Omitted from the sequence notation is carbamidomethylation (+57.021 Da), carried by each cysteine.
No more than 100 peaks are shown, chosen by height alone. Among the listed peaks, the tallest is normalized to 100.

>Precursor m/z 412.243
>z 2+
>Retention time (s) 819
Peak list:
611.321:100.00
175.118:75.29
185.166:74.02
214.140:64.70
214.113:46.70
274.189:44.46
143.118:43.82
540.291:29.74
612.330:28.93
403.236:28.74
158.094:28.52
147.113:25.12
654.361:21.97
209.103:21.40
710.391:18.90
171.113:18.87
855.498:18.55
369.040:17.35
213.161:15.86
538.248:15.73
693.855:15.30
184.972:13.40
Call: IVAHEVR
Estimated probability: 0.99
Also possible: nothing close
Calculated monoisotopic mass: 822.4712 Da; Bonds covered: 6 of 6; Source protein: Putative fatty-acid--CoA ligase FadD21 (fadD21, P9WQ49); Position in protein: 50-56; Taxon: Mycobacterium tuberculosis; Order taken from the database: none
Peaks accounted for: 175.118 [y1]; 274.189 [y2]; 403.236 [y3]; 540.291 [y4]; 611.321 [y5]; 710.391 [y6]; 213.161 [b2]; 158.094 [y1-NH3]; 185.166 [a2]; 143.118 [internal-VA-CO]; 171.113 [internal-VA]; 209.103 [internal-AH]

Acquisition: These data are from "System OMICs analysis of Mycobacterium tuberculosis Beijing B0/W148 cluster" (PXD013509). The sample originates from Mycobacterium tuberculosis. Cells grown statically in Middlebrook 7H9 with OADC, bead-beating lysis, SDS/DTT, 1D SDS-PAGE, in-gel trypsin digestion (fractionated or total load), C18 cleanup; nano-LC C18 with Q Exactive HF, data-dependent top-25 HCD. Experimental condition: material: cells; medium: Middlebrook 7H9 with OADC; extract: whole-cell lysate, in-gel trypsin digest. The sample was digested using trypsin.